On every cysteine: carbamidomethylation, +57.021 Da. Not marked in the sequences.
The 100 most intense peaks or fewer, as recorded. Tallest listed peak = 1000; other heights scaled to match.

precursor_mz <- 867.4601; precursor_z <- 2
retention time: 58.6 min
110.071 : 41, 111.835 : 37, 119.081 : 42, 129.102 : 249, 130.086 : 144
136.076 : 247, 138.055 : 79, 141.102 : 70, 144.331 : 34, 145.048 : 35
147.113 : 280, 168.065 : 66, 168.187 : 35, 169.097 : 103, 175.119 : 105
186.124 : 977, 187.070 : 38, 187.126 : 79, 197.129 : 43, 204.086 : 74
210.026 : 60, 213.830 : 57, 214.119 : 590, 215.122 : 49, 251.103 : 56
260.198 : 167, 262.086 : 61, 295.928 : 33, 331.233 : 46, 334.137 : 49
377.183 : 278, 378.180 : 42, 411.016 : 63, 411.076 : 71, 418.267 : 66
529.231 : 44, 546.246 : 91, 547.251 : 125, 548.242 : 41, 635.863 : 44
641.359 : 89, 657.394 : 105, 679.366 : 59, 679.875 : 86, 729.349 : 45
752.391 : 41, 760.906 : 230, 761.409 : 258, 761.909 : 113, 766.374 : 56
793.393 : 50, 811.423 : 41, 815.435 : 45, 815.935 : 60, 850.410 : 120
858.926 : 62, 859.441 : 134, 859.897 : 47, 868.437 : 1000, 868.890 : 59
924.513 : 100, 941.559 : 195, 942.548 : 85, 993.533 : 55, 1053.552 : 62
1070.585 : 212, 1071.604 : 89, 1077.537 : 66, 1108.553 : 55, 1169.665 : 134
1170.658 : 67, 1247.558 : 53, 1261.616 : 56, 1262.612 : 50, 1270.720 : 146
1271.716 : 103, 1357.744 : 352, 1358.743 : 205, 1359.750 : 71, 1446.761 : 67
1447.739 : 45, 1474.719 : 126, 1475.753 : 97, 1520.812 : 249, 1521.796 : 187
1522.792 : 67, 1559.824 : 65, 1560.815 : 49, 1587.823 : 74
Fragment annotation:
m/z 147.113: y1
m/z 260.198: y2
m/z 331.233: y3
m/z 418.267: y4
m/z 657.394: y7
m/z 941.559: y9
m/z 1070.585: y10
m/z 1169.665: y11
m/z 1270.720: y12
m/z 635.863: y12++
m/z 1357.744: y13
m/z 679.366: y13++
m/z 1520.812: y14
m/z 760.906: y14++
m/z 214.119: b2
m/z 377.183: b3
m/z 1077.537: b9
m/z 1474.719: b14
m/z 1587.823: b15
m/z 129.102: y1-H2O
m/z 130.086: y1-NH3
m/z 924.513: y9-NH3
m/z 752.391: y14-NH3++
m/z 547.251: b5-H2O
m/z 548.242: b5-NH3
m/z 729.349: b14-NH3++
m/z 186.124: a2
m/z 1559.824: a15
m/z 141.102: internal PA-CO
m/z 169.097: internal PA
m/z 251.103: internal YS
m/z 136.076: Y immonium
m/z 187.126: a2 isotope
m/z 215.122: b2 isotope
m/z 761.409: y14++ isotope
m/z 761.909: y14++ 2nd isotope
m/z 1170.658: y11 isotope
m/z 1271.716: y12 isotope
m/z 1358.743: y13 isotope
m/z 1359.750: y13 2nd isotope
m/z 1560.815: a15 isotope
Candidates, best first:
1. NVYSTVEQRPAASAIK, probability 0.99
PTMs: none
Molecular formula: C75H124N22O25
Calculated mass: 1732.9108 Da
Share of listed intensity explained: 62%
Protein match: Chorein N-terminal domain-containing protein (DPMN_029313, A0A9D4LYH3)
Protein positions: 455-470
Precursor neutral mass: 1732.906 Da
Residues whose order the peaks leave open: N1-V2, Q8-R9, P10-A12

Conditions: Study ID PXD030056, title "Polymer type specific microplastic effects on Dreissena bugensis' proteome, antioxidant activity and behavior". In terms of species, the sample is from Dreissena rostriformis bugensis. Conditions of this sample: material: digestive gland. The protease here was trypsin. Recorded on Q Exactive HF-X.